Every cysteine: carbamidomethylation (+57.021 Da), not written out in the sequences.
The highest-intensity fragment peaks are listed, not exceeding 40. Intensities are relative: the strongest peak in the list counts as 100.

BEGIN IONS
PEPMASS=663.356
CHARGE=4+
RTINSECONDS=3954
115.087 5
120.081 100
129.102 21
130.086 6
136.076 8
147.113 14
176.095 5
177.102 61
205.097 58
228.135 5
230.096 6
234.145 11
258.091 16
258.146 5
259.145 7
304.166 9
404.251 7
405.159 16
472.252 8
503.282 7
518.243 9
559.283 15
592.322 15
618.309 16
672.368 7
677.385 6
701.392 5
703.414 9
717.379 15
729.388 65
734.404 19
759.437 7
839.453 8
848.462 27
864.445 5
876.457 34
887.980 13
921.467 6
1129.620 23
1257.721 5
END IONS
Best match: RISDSIGFPCFIKPANLGSSVGISK
Certainty: confident, 99%
Theoretical neutral mass: 2649.3949 Da
Matched intensity: 89%
Cleavages seen: 14 of 24
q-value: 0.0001
From protein: D-alanine--D-alanine ligase (ddl, A0A857DIT1)
Organism: Dehalobacter restrictus
Order not fixed by the main ion series: R1-D4, F11-I12, P14-L17, S19-V21, G22-I23
Labelled peaks: imm F at 120.081; y1-18 at 129.102; y1-17 at 130.086; y1 at 147.113; internal-GF-28 at 177.102; internal-GF at 205.097; internal-NL at 228.135; internal-PC-28 at 230.096; y2 at 234.145; internal-PC at 258.091; internal-SIG at 258.146; y4 at 404.251; internal-FPC at 405.159; b4 at 472.252; internal-PCFI at 518.243; b5 at 559.283; y17^3 at 592.322; b6 at 672.368; y7 at 677.385; a7 at 701.392; y8-17 at 717.379; b7 at 729.388; y8 at 734.404; y15^2 at 759.437; y16^2 at 839.453; a8 at 848.462; b8 at 876.457; y17^2 at 887.980; y12 at 1129.620; y13 at 1257.721

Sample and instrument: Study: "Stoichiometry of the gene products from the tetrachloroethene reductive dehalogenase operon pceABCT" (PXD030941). The origin of the sample is Dehalobacter restrictus. The digest was prepared with trypsin. Instrument used: Orbitrap Exploris 480. Fragmentation used: HCD.